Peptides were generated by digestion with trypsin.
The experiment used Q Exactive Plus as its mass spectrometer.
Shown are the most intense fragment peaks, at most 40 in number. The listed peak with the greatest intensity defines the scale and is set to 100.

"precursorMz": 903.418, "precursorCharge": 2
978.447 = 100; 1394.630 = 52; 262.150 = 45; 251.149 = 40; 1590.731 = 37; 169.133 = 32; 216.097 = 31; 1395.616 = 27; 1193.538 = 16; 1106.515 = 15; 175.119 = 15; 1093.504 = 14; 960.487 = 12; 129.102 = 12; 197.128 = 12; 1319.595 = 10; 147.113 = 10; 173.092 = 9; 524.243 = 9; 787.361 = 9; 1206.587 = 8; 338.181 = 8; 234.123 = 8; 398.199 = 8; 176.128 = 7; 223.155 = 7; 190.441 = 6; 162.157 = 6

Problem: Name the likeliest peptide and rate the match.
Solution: SQPVSNSQPLEDFDSR, confident

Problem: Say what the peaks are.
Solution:
ion	m/z
y(1)	175.12
y(2)	262.15
y(4)	524.24
y(8)	978.45
y(9)	1106.52
y(10)	1193.54
y(12)	1394.63
y(14)	1590.73
b(2)	216.10
y(14)-NH3(2+)	787.36
PV-CO internal	169.13
PV internal	197.13
PVSN internal	398.20

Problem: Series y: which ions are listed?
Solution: y1, y2, y4, y8, y9, y10, y12 and y14.